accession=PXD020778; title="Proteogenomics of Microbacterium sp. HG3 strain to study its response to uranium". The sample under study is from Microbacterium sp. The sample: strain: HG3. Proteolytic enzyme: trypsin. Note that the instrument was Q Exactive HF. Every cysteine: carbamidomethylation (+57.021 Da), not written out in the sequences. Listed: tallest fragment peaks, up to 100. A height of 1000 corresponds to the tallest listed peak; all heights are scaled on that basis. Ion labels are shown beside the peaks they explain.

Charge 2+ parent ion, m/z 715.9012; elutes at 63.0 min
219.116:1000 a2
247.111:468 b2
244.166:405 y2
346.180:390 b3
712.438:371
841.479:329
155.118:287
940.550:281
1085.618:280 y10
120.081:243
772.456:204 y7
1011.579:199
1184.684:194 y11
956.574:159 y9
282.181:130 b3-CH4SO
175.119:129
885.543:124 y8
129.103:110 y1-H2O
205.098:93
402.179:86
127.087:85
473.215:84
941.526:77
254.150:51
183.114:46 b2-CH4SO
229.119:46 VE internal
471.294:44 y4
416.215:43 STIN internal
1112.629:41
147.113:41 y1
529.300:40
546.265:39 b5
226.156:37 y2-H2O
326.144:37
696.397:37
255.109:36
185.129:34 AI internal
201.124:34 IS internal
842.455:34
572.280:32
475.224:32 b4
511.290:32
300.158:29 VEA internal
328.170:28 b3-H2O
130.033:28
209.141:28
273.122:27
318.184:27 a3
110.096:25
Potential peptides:
1. M[+15.9949]VVEAISTINIPK 99%
Modified residues: oxidation on M1 | Formula: C63H111N15O20S | Theoretical neutral mass: 1429.7851 Da | Mass error: +2.0 ppm | Matched intensity: 59% | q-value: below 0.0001 | Observed mass: 1429.788 Da | Order taken from the database: M1-V2, S7-I9, N10-I11
Another precursor seems to contribute: FGGGTAVEPLEVVR (2+, m/z 715.89): y1 175.119, b2 205.098, y6 712.438, y7 841.479, y8 940.550, y9 1011.579, y10 1112.629